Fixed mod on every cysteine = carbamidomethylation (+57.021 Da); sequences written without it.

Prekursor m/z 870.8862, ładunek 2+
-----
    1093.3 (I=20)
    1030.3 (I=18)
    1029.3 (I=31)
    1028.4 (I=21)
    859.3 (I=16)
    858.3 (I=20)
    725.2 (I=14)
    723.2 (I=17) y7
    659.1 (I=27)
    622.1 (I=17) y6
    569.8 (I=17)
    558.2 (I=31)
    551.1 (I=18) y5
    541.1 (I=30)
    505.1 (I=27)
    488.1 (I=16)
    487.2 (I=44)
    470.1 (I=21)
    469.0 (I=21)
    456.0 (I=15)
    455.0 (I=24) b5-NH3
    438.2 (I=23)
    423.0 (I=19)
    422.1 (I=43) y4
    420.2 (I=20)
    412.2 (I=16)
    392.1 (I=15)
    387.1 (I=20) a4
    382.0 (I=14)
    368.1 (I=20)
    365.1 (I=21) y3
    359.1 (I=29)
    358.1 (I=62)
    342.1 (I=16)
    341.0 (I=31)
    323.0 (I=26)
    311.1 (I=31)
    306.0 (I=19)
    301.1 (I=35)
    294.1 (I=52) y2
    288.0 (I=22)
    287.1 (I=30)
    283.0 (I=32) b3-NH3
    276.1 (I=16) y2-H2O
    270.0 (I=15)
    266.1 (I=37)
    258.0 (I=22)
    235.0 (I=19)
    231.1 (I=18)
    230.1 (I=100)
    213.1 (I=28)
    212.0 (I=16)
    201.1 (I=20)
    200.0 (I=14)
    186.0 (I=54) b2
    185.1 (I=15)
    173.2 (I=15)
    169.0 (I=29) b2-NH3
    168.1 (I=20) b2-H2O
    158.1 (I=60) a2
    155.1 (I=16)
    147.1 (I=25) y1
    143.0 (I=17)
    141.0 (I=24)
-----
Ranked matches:
  NANDGISM[Oxidation]AQTAEGAM[Oxidation]K (confidence 0.99)
PTMs: oxidation on M8 and oxidation on M16 | Calculated mass: 1739.7454 Da | Mass error: +7.1 ppm | Precursor neutral mass: 1739.758 Da | Residues the ladder does not order: N1-A2, N3-Q10

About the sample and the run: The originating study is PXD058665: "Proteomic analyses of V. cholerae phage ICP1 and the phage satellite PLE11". The study's record names Vibrio cholerae O1 biovar El Tor str. N16961 and Vibrio phage ICP1_2006_E. Sample details: strain: ICP1_2006_Dha_E deltaCRISPR deltacas2-3; material: purified ICP1 virions; genotype: PLE-negative host; treatment: infection with ICP1_2006_Dha_E deltaCRISPR deltacas2-3 at MOI 2.5. Digested with trypsin. These are HCD spectra acquired on Orbitrap Fusion Lumos. Expect fragment mass errors of up to 0.5 m/z.